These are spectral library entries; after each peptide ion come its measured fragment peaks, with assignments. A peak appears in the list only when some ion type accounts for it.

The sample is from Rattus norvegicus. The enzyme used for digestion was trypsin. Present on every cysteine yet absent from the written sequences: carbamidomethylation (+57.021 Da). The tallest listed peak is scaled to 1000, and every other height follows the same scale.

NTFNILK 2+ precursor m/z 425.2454
1. 74.061   411 [imm T]
2. 84.081   539 [imm K-NH3]
3. 86.097   1000 [imm L/I]
4. 87.056   994 [a1]
5. 120.081   412 [imm F]
6. 129.102   574 [y1-H2O]
7. 130.086   617 [y1-NH3]
8. 147.113   896 [y1]
9. 188.103   418 [a2]
10. 198.087   77 [b2-H2O]
11. 200.139   154 [int NI-CO]
12. 216.098   130 [b2]
13. 221.128   178 [int TF-CO]
14. 228.134   182 [int NI]
15. 231.113   252 [int TF-H2O]
16. 242.186   134 [y2-H2O]
17. 249.124   69 [int TF]
18. 260.197   658 [y2]
19. 262.118   686 [int FN]
20. 341.219   102 [int NIL]
21. 345.156   100 [b3-H2O]
22. 363.165   159 [b3]
23. 373.280   217 [y3]
24. 375.203   351 [int FNI]
25. 459.199   136 [b4-H2O]
26. 460.181   147 [b4-NH3]
27. 470.296   159 [y4-NH3]
28. 476.252   64 [int TFNI]
29. 487.324   571 [y4]
30. 572.283   91 [b5-H2O]
31. 634.392   514 [y5]
32. 735.441   86 [y6]
Assignment confidence: 0.99